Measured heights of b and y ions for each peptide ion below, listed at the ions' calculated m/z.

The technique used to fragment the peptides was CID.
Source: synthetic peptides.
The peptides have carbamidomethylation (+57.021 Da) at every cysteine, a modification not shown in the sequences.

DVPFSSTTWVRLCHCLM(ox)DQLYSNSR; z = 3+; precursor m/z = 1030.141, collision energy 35
'463.2259','0.22' y4;
'546.2559','0.11' b5;
'626.2892','0.22' y5;
'739.3734','0.11' y6;
'770.3376','0.44' y12(2+);
'835.3832','0.22' b8;
'843.9065','0.11' b14(2+);
'850.3529','0.33' y13(2+);
'867.4319','1.00' y7;
'906.8950','0.33' y14(2+);
'923.9218','0.33' b15(2+);
'980.4639','0.44' b16(2+);
'982.4589','0.22' y8;
'984.9455','0.78' y15(2+);
'1021.4625','0.89' b9;
'1053.9816','0.22' b17(2+);
'1111.4950','0.78' b18(2+);
'1127.5194','0.44' y17(2+);
'1129.4943','0.44' y9;
'1175.5243','0.33' b19(2+);
'1178.0432','0.56' y18(2+);
'1228.5670','0.44' y19(2+);
'1232.0663','0.33' b20(2+);
'1242.5784','0.33' y10;
'1272.0830','0.78' y20(2+);
'1313.5980','0.33' b21(2+);
'1315.5990','0.78' y21(2+);
'1357.1140','0.33' b22(2+);
'1389.1333','0.22' y22(2+);
'1389.7162','0.67' b12;
'1402.6090','0.33' y11;
'1437.6597','0.56' y23(2+);
'1487.1938','0.11' y24(2+)

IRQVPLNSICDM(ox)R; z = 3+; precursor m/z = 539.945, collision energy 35
'175.1190','0.02' y1;
'297.6897','0.08' b5(2+);
'299.1096','0.10' y4(2+);
'322.1544','0.10' y2;
'354.2318','0.07' b6(2+);
'355.6516','0.07' y5(2+);
'398.2510','0.01' b3;
'399.1677','0.14' y6(2+);
'411.2532','0.23' b7(2+);
'437.1813','0.16' y3;
'454.7693','0.27' b8(2+);
'456.1891','0.15' y7(2+);
'497.3195','0.41' b4;
'511.3113','0.58' b9(2+);
'512.7311','0.11' y8(2+);
'561.2575','0.21' y9(2+);
'591.3266','0.12' b10(2+);
'597.2119','1.00' y4;
'648.8401','0.05' b11(2+);
'707.4563','0.13' b6;
'710.2960','0.13' y5;
'722.3578','0.03' b12(2+);
'797.3281','0.10' y6;
'821.4992','0.09' b7;
'908.5312','0.07' b8;
'911.3710','0.05' y7;
'1021.6153','0.04' b9

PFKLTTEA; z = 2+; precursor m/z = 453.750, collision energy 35
'219.0975','0.05' y2;
'245.1284','0.15' b2;
'320.1452','0.10' y3;
'331.6896','0.03' y6(2+);
'344.7050','0.07' b6(2+);
'373.2234','0.11' b3;
'405.2238','0.04' y7(2+);
'409.2263','1.00' b7(2+);
'421.1929','0.04' y4;
'486.3075','0.08' b4;
'534.2770','0.06' y5;
'587.3552','0.11' b5;
'662.3719','0.51' y6;
'688.4028','0.11' b6;
'809.4404','0.27' y7;
'817.4454','0.06' b7

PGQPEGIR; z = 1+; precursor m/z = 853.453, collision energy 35
'283.1401','0.19' b3;
'345.2245','1.00' y3;
'380.1928','0.04' b4;
'474.2671','0.05' y4;
'509.2354','0.30' b5;
'566.2569','0.15' b6;
'571.3198','0.59' y5;
'679.3409','0.58' b7;
'699.3784','0.15' y6;
'756.3999','0.20' y7

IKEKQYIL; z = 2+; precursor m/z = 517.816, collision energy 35
'242.1863','0.12' b2;
'245.1860','0.08' y2;
'371.2289','0.22' b3;
'395.7265','0.09' b6(2+);
'397.2263','0.04' y6(2+);
'408.2493','0.02' y3;
'452.2686','1.00' b7(2+);
'461.2738','0.31' y7(2+);
'499.3239','0.12' b4;
'536.3079','0.04' y4;
'627.3824','0.06' b5;
'664.4028','0.09' y5;
'790.4457','0.21' b6;
'793.4454','0.45' y6;
'903.5298','0.13' b7;
'921.5404','0.02' y7

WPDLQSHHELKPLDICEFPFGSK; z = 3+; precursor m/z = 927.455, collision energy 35
'291.1663','0.03' y3;
'399.1663','0.05' b3;
'438.2347','0.04' y4;
'486.2182','0.02' y8(2+);
'501.2330','0.02' b8(2+);
'512.2504','0.03' b4;
'535.2875','0.23' y5;
'542.7603','0.02' y9(2+);
'565.7543','0.08' b9(2+);
'600.2737','0.06' y10(2+);
'622.2964','0.30' b10(2+);
'640.3090','0.07' b5;
'682.3559','0.21' y6;
'686.3439','0.51' b11(2+);
'705.3421','0.46' y12(2+);
'727.3409','0.04' b6;
'734.8702','0.06' b12(2+);
'769.3896','0.25' y13(2+);
'791.4122','0.17' b13(2+);
'811.3985','0.12' y7;
'825.9316','0.15' y14(2+);
'848.9257','0.28' b14(2+);
'864.3999','0.16' b7;
'890.4529','0.13' y15(2+);
'905.4678','0.33' b15(2+);
'958.9824','0.16' y16(2+);
'971.4291','0.31' y8;
'985.4831','0.09' b16(2+);
'1001.4588','0.09' b8;
'1027.5118','0.09' y17(2+);
'1050.0044','0.26' b17(2+);
'1071.0278','0.12' y18(2+);
'1084.5132','0.49' y9;
'1123.5386','0.24' b18(2+);
'1130.5013','0.23' b9;
'1135.0571','0.05' y19(2+);
'1172.0649','0.05' b19(2+);
'1191.5991','0.23' y20(2+);
'1199.5402','0.25' y10;
'1243.5854','0.20' b10;
'1245.5991','0.14' b20(2+);
'1249.1127','0.27' y21(2+);
'1274.1099','0.06' b21(2+);
'1297.6390','0.18' y22(2+);
'1312.6241','0.08' y11;
'1317.6260','0.06' b22(2+);
'1371.6804','0.19' b11;
'1409.6770','1.00' y12;
'1537.7720','0.03' y13;
'1650.8560','0.02' y14

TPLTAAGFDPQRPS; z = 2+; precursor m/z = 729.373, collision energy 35
'312.1918','0.09' b3;
'359.2037','0.07' y3;
'413.2395','0.10' b4;
'423.7089','0.03' y7(2+);
'452.2196','0.03' y8(2+);
'484.2766','0.20' b5;
'487.2623','0.06' y4;
'487.7382','0.03' y9(2+);
'523.2567','0.05' y10(2+);
'555.3137','0.24' b6;
'573.7805','0.03' y11(2+);
'584.3151','1.00' y5;
'612.3351','0.14' b7;
'628.3251','0.69' b12(2+);
'630.3226','0.27' y12(2+);
'676.8515','0.30' b13(2+);
'678.8489','0.07' y13(2+);
'699.3420','0.41' y6;
'759.4036','0.11' b8;
'846.4105','0.19' y7;
'874.4305','0.63' b9;
'903.4319','0.60' y8;
'971.4833','0.03' b10;
'974.4690','0.39' y9;
'1045.5061','0.21' y10;
'1099.5419','0.06' b11;
'1146.5538','0.14' y11;
'1255.6429','0.32' b12;
'1259.6378','0.05' y12

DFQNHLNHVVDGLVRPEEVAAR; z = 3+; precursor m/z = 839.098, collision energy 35
'391.1612','0.01' b3;
'416.2616','0.03' y4;
'464.2540','0.02' y8(2+);
'513.7881','0.01' y9(2+);
'545.3042','0.02' y5;
'570.3302','0.01' y10(2+);
'598.8409','1.00' y11(2+);
'642.2631','0.07' b5;
'656.3544','0.05' y12(2+);
'660.3100','0.02' b11(2+);
'674.3468','0.03' y6;
'705.8886','0.13' y13(2+);
'745.3628','0.02' b13(2+);
'755.3471','0.20' b6;
'771.3995','0.07' y7;
'794.8970','0.22' b14(2+);
'823.9523','0.18' y15(2+);
'869.3900','0.03' b7;
'872.9475','0.05' b15(2+);
'880.9738','0.31' y16(2+);
'927.5007','0.02' y8;
'937.5157','0.26' y17(2+);
'985.9952','0.06' b17(2+);
'1006.4490','0.17' b8;
'1026.5691','0.01' y9;
'1050.5165','0.05' b18(2+);
'1063.0667','0.18' y19(2+);
'1100.0507','0.02' b19(2+);
'1105.5173','0.03' b9;
'1127.0959','0.03' y20(2+);
'1135.5692','0.02' b20(2+);
'1171.0878','0.04' b21(2+);
'1196.6746','0.04' y11;
'1204.5858','0.03' b10;
'1319.6127','0.18' b11;
'1588.7866','0.01' b14